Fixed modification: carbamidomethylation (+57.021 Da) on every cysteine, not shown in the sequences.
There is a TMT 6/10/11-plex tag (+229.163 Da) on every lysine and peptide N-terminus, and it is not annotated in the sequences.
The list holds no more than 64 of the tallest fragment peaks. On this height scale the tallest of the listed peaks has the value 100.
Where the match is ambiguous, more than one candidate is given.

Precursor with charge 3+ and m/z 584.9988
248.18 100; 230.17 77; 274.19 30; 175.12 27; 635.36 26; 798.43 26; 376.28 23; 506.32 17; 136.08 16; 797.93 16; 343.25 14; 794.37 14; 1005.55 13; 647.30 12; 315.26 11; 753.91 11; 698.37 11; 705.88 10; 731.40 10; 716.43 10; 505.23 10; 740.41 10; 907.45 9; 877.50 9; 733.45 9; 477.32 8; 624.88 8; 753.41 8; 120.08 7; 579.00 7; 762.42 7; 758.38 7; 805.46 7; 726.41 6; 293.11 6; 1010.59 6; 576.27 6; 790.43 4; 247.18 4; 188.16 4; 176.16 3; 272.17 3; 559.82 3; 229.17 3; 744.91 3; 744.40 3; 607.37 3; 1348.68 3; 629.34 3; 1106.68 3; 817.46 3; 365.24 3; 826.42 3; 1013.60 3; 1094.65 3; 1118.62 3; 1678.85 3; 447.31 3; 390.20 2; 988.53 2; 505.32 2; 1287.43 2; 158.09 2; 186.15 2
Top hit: CDAAFIIGSGRK
Confidence in the match: 99%
Alternative assignments: none found
Elemental formula: C71[13C]8H131N19[15N]2O21S
Intensity explained: 29%
Bond coverage: 8 of 11
Protein: Unhealthy ribosome biogenesis protein 2 homolog (URB2, Q14146)
Location: 702-713
Species: Homo sapiens
Precursor neutral mass: 1751.975 Da
Order not fixed by the main ion series: G8-R11
Ion assignments:
y_1 376.28
y_5 733.45
y_8 1106.68
y_10²⁺ 624.88
b_1 390.20
b_2 505.23
b_3 576.27
b_4 647.30
b_5 794.37
b_6 907.45
y_5-NH3 716.43
parent-H2O³⁺ 579.00
Imm-F 120.08
intact tag 230.17

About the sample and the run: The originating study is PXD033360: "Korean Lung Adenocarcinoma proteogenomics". Sample origin: Homo sapiens. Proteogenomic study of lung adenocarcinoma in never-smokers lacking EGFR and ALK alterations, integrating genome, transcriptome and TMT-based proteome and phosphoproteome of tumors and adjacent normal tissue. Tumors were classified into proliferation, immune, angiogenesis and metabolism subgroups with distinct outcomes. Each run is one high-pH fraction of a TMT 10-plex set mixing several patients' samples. Recorded for this sample: material: lung tissue; clinical group: never-smoker lung adenocarcinoma without EGFR or ALK alteration; extract: tryptic peptides, high-pH reversed-phase fraction, global proteome; fraction: 12. Digestion of the proteins employed trypsin. For these measurements the instrument was Q Exactive and fragmentation was done by HCD.